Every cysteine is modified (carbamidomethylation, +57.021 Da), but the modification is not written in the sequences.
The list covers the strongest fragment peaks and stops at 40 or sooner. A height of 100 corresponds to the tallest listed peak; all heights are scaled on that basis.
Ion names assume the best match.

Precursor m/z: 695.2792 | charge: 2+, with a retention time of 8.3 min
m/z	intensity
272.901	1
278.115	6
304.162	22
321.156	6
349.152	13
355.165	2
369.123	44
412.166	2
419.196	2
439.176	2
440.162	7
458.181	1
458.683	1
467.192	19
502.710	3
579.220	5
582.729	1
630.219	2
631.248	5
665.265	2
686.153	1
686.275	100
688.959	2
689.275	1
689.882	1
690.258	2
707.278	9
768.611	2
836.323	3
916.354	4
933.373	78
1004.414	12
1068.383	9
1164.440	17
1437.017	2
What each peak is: 686.275 precursor-H2O++ | 933.373 y7 | 369.123 b3-NH3 | 304.162 y2 | 467.192 y7++ | 1164.440 y9 | 1004.414 y8 | 707.278 y5 | 1068.383 b9-H2O | 440.162 b4-NH3 | 579.220 y4 | 631.248 y10++ | 916.354 y7-NH3 | 836.323 y6 | 502.710 y8++ | 630.219 internal PEQCD | 439.176 b4-H2O | 419.196 y3 | 665.265 b6-H2O | 690.258 y5-NH3 | 458.683 y7-NH3++ | 458.181 y7-H2O++ | 582.729 y9++ | 689.275 y5-H2O
Peptide: QPCAPEQCDER
Confidence in the match: 0.99
Runners-up: -
Chemical formula: C53H84N18O22S2
Precursor error: -0.8 ppm
Matched intensity: 91%
Neutral mass: 1388.544 Da

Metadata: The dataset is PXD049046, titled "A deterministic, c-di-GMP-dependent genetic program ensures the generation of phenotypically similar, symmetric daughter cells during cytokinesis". organism=Myxococcus xanthus. Experimental condition: material: cells; treatment: biotin 100 µM and cephalexin 35 µg/ml; time: 4 h; medium: 1% CTT liquid medium; extract: streptavidin enrichment of biotinylated proteins, on-bead tryptic digest. Proteolysis was carried out with trypsin. Instrument used: Orbitrap Exploris 480. Fragmentation used: HCD.